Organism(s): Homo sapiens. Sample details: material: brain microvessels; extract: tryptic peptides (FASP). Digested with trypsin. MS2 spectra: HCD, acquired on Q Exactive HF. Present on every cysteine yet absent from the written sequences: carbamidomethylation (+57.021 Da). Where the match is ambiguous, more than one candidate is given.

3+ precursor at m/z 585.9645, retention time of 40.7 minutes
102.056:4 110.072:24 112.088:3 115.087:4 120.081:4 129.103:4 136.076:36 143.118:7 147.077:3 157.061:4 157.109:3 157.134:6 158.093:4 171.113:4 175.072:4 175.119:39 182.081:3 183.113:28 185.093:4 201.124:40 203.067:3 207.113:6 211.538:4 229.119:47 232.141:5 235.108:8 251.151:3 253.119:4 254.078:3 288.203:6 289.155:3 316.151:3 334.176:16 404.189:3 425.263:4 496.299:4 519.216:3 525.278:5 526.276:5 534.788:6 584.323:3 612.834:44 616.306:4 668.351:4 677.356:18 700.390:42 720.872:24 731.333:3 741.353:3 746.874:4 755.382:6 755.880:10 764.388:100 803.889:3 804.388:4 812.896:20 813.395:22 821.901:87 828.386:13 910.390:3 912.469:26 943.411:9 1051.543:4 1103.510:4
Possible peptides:
1. IDSSEGVRPDGFAHIR | almost certain, 99%
Calculated mass: 1754.8700 Da
Mass error: +1.0 ppm
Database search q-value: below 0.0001
Fragment ions: 102.06 is imm E | 110.07 is imm H | 112.09 is imm R-NH3 | 120.08 is imm F | 147.08 is internal-SS-CO | 157.06 is internal-SS-H2O | 157.11 is y1-H2O | 158.09 is y1-NH3 | 175.07 is internal-SS | 175.12 is y1 | 201.12 is a2 | 203.07 is internal-DS | 229.12 is b2 | 251.15 is internal-HI | 288.20 is y2 | 316.15 is b3 | 425.26 is y3 | 496.30 is y4 | 526.28 is y9-NH3++ | 534.79 is y9++ | 584.32 is y10++ | 612.83 is y11++ | 668.35 is y12-H2O++ | 677.36 is y12++ | 700.39 is y6 | 720.87 is y13++ | 755.38 is y14-H2O++ | 755.88 is y14-NH3++ | 764.39 is y14++ | 812.90 is y15-H2O++ | 813.40 is y15-NH3++ | 821.90 is y15++ | 912.47 is y8 | 1051.54 is y9-NH3